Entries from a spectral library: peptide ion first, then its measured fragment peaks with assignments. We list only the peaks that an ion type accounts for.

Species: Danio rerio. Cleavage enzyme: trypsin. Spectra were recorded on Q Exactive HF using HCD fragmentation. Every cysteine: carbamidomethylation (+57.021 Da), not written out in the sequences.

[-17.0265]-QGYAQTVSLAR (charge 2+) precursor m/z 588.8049
136.076  51 [imm(Y)]
175.119  27 [y(1)]
200.104  10 [int(AQ)]
246.157  14 [y(2)]
304.130  30 [a(3)]
332.125  61 [b(3)]
359.241  13 [y(3)]
375.169  12 [a(4)]
378.722  13 [y(7)-18(2+)]
403.161  25 [b(4)]
446.274  70 [y(4)]
545.343  42 [y(5)]
614.258  27 [b(6)-18]
646.392  100 [y(6)]
756.437  10 [y(7)-18]
757.428  20 [y(7)-17]
774.451  35 [y(7)]
845.484  9 [y(8)]
Conf.: 0.99